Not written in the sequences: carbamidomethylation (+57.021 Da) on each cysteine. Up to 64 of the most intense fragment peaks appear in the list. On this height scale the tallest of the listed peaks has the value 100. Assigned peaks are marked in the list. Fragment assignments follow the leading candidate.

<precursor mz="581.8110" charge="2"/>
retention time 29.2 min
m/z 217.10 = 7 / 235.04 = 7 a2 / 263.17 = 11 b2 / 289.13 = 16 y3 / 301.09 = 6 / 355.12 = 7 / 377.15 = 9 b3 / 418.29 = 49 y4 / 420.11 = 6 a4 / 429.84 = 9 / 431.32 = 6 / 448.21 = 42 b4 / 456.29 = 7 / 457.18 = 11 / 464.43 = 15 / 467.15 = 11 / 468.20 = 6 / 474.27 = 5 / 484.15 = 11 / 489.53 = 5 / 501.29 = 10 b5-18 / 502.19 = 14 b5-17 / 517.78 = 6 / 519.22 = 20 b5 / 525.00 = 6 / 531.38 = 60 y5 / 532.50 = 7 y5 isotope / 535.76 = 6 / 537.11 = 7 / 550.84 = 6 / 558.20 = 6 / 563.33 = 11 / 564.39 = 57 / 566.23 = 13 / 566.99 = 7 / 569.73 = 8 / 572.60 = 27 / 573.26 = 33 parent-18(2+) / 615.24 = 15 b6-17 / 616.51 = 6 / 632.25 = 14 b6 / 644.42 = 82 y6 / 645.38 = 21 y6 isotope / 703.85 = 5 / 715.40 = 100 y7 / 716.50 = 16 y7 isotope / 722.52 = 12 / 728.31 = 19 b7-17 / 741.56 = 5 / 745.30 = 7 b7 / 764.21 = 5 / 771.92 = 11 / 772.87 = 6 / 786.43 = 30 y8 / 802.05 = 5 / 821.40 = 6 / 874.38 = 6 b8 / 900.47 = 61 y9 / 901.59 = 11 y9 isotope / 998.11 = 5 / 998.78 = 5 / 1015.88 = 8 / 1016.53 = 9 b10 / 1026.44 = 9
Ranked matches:
1. FDNAALLEAAK: very strong, 99%
Mods: none; Elemental formula: C52H83N13O17; Explained intensity: 66%; Bond coverage: 8 of 10; Source protein: Mitochondrial processing peptidase alpha subunit, putative (Tb11.02.1480, Q386B6); Taxon: Trypanosoma brucei; Observed mass: 1161.607 Da

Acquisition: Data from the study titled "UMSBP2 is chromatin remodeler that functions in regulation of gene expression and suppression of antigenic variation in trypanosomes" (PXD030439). This one is from Trypanosoma brucei. Sample conditions: material: cell lysate; treatment: affinity pull-down with TbUMSBP2 bait; extract: high-salt eluate, SDS-PAGE gel band, tryptic digest. Digestion was done with trypsin. The instrument in this experiment was LTQ Orbitrap; ions were fragmented by CID. Fragment m/z values are accurate only to about 0.5.